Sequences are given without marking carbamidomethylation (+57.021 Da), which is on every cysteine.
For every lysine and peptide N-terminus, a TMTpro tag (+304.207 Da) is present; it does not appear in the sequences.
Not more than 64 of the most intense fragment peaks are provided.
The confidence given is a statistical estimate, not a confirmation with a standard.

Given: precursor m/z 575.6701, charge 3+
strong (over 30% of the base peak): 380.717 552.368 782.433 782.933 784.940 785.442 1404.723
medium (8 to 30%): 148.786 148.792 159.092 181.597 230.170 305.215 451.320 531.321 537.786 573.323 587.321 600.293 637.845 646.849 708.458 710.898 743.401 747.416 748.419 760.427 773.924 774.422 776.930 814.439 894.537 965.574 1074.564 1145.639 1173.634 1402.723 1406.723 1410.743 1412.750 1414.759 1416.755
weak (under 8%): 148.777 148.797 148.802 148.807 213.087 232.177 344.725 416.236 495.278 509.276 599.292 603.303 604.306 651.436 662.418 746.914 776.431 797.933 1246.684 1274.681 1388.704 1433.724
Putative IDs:
- SRPDAWGVTK (confidence 99%)
Molecular formula: C65[13C]14H127N17[15N]4O21 | Calculated monoisotopic mass: 1723.9866 Da | Backbone bonds with an ion: 6 of 9 | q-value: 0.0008 | Precursor neutral mass: 1723.988 Da | Residues whose order the peaks leave open: S1-D4
Ion assignments: imm(W) at 159.092; intact tag at 305.215; b4++ at 380.717; b5++ at 416.236; y1 at 451.320; b6++ at 509.276; b2-NH3 at 531.321; b7++ at 537.786; y2 at 552.368; b8++ at 587.321; b9++ at 637.845; y3 at 651.436; y4 at 708.458; b4-NH3 at 743.401; b4 at 760.427; b5-NH3 at 814.439; y5 at 894.537; y6 at 965.574; b7 at 1074.564; a8 at 1145.639; b8 at 1173.634; a9 at 1246.684; b9 at 1274.681

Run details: Organism: Mus musculus. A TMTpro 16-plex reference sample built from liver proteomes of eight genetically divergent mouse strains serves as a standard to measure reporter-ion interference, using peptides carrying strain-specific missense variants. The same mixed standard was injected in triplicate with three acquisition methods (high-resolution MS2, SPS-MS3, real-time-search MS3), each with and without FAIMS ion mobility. Mouse liver proteins digested with trypsin, peptides labelled with TMTpro 16-plex, pooled 1:1 across channels, C18 SPE; Orbitrap Eclipse LC-MS with hrMS2, SPS-MS3 or RTS-MS3 acquisition, with or without FAIMS. Sample conditions: material: liver; mixed channels: liver from 8 mouse strains (129S1/SvImJ, A/J, C57BL/6J, CAST/EiJ, NOD/ShiLtJ, NZO/HlLtJ, PWK/PhJ, WSB/EiJ). Proteolysis: trypsin. Instrument: Orbitrap Eclipse (fragmentation by HCD).